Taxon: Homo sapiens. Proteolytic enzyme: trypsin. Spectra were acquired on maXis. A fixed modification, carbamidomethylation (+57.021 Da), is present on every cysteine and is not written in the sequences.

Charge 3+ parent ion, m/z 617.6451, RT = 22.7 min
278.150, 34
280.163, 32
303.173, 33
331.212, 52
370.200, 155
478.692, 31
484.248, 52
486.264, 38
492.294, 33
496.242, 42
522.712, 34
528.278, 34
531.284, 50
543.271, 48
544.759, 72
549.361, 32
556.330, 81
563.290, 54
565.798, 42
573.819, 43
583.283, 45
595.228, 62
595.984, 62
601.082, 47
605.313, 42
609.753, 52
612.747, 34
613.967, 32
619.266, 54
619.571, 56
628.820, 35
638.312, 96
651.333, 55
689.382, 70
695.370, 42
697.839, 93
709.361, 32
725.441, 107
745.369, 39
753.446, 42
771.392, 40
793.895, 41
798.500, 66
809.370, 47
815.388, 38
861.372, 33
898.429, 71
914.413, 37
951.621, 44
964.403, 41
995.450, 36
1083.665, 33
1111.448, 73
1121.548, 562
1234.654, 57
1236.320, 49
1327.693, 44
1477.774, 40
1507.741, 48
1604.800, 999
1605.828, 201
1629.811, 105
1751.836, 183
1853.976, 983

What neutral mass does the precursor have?
Take the m/z, subtract 1.00728, multiply what remains by 3, and you get 1849.913 Da.

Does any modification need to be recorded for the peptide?
Yes. What should be reported: oxidation on M2.

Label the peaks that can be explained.
- 1604.800: y(14)
- 1121.548: y(10)
- 1751.836: y(15)
- 697.839: y(12)²⁺
- 1234.654: y(11)
- 331.212: y(3)
- 531.284: y(5)
- 1507.741: y(13)
- 809.370: y(7)
- 793.895: y(14)-H2O²⁺
- 745.369: y(13)-H2O²⁺
- 280.163: b(3)-CH4SO

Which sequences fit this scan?
VM[+15.9949]PICLPSKDYAEVGR
P(correct): 0.99

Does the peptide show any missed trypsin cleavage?
1 in total, after K9.

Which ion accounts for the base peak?
Identity of m/z 1604.800: y(14) - the last 14 residues (PICLPSKDYAEVGR), charge 1+.

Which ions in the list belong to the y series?
y3, y5, y7, y10, y11, y12, y13, y14 and y15.